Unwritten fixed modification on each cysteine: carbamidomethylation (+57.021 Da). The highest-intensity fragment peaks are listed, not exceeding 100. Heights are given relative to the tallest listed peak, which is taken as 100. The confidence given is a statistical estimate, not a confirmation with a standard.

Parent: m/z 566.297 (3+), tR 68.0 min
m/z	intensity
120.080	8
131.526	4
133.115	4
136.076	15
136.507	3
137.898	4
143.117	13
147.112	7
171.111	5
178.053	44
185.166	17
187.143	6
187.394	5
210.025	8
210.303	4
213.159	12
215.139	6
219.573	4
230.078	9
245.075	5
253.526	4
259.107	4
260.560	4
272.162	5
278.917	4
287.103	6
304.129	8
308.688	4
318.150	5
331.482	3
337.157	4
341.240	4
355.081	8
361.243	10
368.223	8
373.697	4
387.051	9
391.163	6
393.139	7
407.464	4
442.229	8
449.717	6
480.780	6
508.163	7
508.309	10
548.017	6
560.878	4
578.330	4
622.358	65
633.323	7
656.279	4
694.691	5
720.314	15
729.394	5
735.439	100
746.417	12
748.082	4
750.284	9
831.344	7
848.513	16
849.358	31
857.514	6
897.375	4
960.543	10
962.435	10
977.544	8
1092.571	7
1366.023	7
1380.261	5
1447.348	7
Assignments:
120.080 imm. F
136.076 imm. Y
147.112 y1
185.166 a2
187.143 int. TL-CO
213.159 b2
215.139 int. TL
230.078 int. ND
245.075 int. DE
361.243 y3
368.223 y6^2
393.139 int. NDY
442.229 b4
480.780 y8-NH3^2
508.163 int. NDYD
508.309 y4
622.358 y5
720.314 b6
735.439 y6
831.344 b7-H2O
848.513 y7
849.358 b7
960.543 y8-NH3
962.435 b8
Interpretation: LVNDYDEIINFTLK
Probability: 0.99
Mods: none
Molecular formula: C78H121N17O25
Theoretical neutral mass: 1695.8720 Da
Intensity explained: 57%
Bond coverage: 9 of 13
Source protein: Pre-mRNA-splicing factor cwf11 (cwf11, O94508)
Protein positions: 386-399
Organism: Schizosaccharomyces pombe
Precursor neutral mass: 1695.869 Da
Order not fixed by the main ion series: L1-V2, N3-D4, Y5-D6, T12-L13

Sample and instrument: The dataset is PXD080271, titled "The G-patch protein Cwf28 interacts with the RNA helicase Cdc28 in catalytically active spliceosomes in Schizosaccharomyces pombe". The sample originates from Schizosaccharomyces pombe. Sample details: strain: h- cwf28-TAP::KanMX4; genotype: Cwf28 C-terminally TAP-tagged; material: tandem affinity purification eluate from cells; treatment: bait: Cwf28-TAP; medium: YE + 5S, 32 °C; extract: tandem affinity purification, tryptic digest. enzyme=trypsin. Instrument used: LTQ Orbitrap Elite. Fragmentation used: HCD.